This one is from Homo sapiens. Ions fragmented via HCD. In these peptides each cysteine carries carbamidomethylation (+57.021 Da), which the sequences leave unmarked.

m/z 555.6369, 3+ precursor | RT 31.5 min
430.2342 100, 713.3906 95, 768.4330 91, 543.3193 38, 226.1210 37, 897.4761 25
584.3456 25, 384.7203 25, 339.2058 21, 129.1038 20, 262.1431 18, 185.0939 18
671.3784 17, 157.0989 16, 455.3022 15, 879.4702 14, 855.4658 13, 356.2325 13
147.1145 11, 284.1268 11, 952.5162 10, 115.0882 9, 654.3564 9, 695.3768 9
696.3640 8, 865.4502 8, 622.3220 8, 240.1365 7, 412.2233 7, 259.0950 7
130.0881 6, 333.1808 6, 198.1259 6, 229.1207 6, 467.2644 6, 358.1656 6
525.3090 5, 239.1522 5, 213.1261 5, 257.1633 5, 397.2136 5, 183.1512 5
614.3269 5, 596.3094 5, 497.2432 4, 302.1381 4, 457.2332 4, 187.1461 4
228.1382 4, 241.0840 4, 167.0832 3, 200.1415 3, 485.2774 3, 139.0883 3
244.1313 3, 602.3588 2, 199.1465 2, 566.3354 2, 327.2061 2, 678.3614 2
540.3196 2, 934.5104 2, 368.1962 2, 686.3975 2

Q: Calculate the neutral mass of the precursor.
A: Subtract 1.00728 from the m/z and multiply the result by 3: 1663.889 Da.

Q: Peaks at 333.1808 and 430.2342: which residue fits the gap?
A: The spacing of 97.0534 matches proline (P), whose residue mass is 97.0528.

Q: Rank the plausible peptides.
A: KQVVEEPSPQLPADK
Conf.: 0.99

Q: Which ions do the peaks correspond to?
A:
y1	147.1145
y2	262.1431
y3	333.1808
y4	430.2342
y5	543.3193
y6	671.3784
y7	768.4330
y7^2+	384.7203
y8	855.4658
y9	952.5162
b2	257.1633
b3	356.2325
b4	455.3022
b5	584.3456
b6	713.3906
b8	897.4761
y1-18	129.1038
y1-17	130.0881
y2-18	244.1313
y4-18	412.2233
y5-18	525.3090
y6-17	654.3564
y9-18	934.5104
b2-18	239.1522
b2-17	240.1365
b3-17	339.2058
b5-18	566.3354
b6-18	695.3768
b6-17	696.3640
b7-17^2+	397.2136
b8-18	879.4702
internal PS-28	157.0989
internal PS-18	167.0832
internal PS	185.0939
internal PQ-28	198.1259
internal VV	199.1465
internal QV-28	200.1415
internal PQ	226.1210
internal QV	228.1382
internal VE	229.1207
internal EE-18	241.0840
internal EE	259.0950
internal PAD	284.1268
internal QVV	327.2061
internal VEE	358.1656
internal VVEE	457.2332
internal PQLPAD	622.3220

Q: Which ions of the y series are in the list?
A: y1, y2, y3, y4, y5, y6, y7, y8 and y9.